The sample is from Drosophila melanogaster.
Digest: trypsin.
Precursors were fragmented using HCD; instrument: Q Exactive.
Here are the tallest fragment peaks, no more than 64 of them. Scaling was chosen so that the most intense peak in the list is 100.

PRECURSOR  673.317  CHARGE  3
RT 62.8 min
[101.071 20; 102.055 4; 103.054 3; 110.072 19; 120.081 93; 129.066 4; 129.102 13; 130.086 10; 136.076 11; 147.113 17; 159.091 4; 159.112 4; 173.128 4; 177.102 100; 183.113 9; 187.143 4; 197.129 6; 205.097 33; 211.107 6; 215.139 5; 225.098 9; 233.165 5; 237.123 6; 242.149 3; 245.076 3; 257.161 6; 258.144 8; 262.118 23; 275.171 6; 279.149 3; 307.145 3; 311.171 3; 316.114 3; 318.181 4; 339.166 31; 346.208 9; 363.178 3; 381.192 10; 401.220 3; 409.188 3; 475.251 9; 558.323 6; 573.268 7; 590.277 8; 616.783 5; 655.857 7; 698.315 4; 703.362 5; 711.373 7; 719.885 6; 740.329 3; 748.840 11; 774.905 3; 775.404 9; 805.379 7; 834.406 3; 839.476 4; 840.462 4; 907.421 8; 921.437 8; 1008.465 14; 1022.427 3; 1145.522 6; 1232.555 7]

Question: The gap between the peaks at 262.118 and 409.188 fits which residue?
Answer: They sit 147.070 apart, and that matches phenylalanine (F) (residue mass 147.068).

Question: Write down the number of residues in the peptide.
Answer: 18 residues in total.

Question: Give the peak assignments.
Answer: 177.102 a2, 120.081 imm F, 205.097 b2, 262.118 b3, 101.071 imm Q, 110.072 imm H, 147.113 y1, 1008.465 y9, 129.102 y1-H2O, 136.076 imm Y, 748.840 y13++, 130.086 y1-NH3, 381.192 a4, 225.098 int. SH, 475.251 y4, 346.208 y3, 907.421 y16++, 921.437 y8, 258.144 y2-NH3, 590.277 y5, 573.268 y10++, 805.379 y14++, 1232.555 y11, 257.161 y2-H2O, 1145.522 y10, 197.129 int. IT-H2O, 275.171 y2, 215.139 int. IT, 703.362 y6, 616.783 y11++, 698.315 y12++, 318.181 int. GFI, 187.143 int. IT-CO, 102.055 imm E, 245.076 int. DE, 409.188 b4, 316.114 int. DEA, 740.329 y13-NH3++, 834.406 y7

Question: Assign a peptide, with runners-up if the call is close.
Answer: GFGFITYSHSSMIDEAQK (secure, 99%)